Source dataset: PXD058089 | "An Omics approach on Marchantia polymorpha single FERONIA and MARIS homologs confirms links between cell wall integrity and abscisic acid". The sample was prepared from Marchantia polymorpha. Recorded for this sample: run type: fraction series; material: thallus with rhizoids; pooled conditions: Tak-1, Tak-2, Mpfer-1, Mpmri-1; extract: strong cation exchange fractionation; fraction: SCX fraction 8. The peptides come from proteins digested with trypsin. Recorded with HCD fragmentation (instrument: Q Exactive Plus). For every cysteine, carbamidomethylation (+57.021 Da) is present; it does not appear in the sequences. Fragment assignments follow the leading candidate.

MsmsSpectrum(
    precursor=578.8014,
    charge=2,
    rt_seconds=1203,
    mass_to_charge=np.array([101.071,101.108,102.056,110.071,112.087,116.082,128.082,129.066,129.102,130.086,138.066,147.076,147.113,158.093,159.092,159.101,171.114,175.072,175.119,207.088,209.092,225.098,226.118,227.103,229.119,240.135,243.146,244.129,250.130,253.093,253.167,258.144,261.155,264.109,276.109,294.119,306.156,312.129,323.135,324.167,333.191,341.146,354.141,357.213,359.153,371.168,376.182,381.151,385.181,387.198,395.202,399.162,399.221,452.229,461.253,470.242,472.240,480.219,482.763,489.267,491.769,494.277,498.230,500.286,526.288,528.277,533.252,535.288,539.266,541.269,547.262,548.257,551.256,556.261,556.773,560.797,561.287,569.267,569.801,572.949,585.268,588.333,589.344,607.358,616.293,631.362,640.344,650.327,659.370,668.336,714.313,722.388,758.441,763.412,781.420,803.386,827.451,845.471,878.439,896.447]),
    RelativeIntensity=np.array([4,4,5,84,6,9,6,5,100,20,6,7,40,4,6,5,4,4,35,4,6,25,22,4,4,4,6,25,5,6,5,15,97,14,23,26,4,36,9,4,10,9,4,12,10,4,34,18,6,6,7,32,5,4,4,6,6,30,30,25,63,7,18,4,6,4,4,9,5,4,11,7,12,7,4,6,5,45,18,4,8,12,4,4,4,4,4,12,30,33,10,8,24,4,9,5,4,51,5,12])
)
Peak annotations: y1 +K (147.113), y2 +N (261.155), y3 +D (376.182), y4 +I (489.267), y5 +V (588.333), y6 +A (659.370), y7 +V (758.441), y8 +S (845.471), y9^2+ +H (491.769), y10^2+ +S (535.288), b2 +SS (175.072), b3 +H (312.129), b4 +S (399.162), b5 +V (498.230), b6 +A (569.267), b7 +V (668.336), b8 +I (781.420), b9 +D (896.447), y1-18 (129.102), y1-17 (130.086), y2-18 (243.146), y2-17 (244.129), y3-17 (359.153), y4-17 (472.240), y9-18^2+ (482.763), b3-18 (294.119), b4-18 (381.151), b5-18 (480.219), b6-18 (551.256), b7-18 (650.327), b8-18 (763.412), b9-18 (878.439), a2 (147.076), a4 (371.168), a6 (541.269), a7 (640.344), precursor-18^2+ (569.801), internal VA (171.114), internal SH-18 (207.088), internal SH (225.098), internal ID (229.119), internal SVA-18 (240.135), internal SVA (258.144), internal HSV-18 (306.156), internal HSV (324.167), internal SVAV (357.213), internal HSVA (395.202), internal AVID (399.221), immonium K (101.108), immonium H (110.071)
Call: SSHSVAVIDNK, 0.99
Mods: none; Chemical formula: C48H81N15O18; Calculated monoisotopic mass: 1155.5884 Da; Error: -0.1 ppm; Bond coverage: 10 of 10; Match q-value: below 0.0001; Neutral mass: 1155.588 Da